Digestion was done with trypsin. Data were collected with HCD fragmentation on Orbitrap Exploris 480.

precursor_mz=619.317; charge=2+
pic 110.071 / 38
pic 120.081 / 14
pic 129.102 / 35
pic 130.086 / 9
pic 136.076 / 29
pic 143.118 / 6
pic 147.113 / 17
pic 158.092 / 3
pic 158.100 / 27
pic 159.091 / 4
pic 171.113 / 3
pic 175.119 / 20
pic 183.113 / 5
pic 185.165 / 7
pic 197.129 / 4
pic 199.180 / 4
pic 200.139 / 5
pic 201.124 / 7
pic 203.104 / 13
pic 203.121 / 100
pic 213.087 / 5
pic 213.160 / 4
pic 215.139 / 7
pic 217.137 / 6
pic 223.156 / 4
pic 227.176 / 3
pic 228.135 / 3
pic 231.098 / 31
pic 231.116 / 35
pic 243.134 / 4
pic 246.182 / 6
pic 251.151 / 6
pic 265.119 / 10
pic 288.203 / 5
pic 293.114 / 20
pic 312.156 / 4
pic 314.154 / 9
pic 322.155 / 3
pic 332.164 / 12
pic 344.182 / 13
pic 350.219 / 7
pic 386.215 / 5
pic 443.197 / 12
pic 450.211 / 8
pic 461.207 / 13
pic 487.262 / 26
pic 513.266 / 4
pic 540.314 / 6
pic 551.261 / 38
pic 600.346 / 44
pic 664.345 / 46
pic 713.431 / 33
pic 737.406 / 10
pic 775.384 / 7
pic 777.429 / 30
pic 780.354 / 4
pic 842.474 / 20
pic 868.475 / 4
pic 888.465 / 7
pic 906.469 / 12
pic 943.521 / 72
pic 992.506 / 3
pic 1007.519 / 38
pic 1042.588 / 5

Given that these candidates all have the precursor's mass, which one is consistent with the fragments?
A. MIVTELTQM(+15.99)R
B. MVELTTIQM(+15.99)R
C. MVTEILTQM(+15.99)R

Best fit: C

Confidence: very strong
Annotation: 158.092 [y1-NH3] | 175.119 [y1] | 203.121 [a2] | 231.116 [b2] | 314.154 [b3-H2O] | 322.155 [y2] | 332.164 [b3] | 344.182 [internal TEI] | 386.215 [y3-CH4SO] | 443.197 [b4-H2O] | 450.211 [y3] | 461.207 [b4] | 487.262 [y4-CH4SO] | 551.261 [y4] | 600.346 [y5-CH4SO] | 664.345 [y5] | 713.431 [y6-CH4SO] | 777.429 [y6] | 842.474 [y7-CH4SO] | 888.465 [y7-H2O] | 906.469 [y7] | 943.521 [y8-CH4SO] | 1007.519 [y8] | 1042.588 [y9-CH4SO]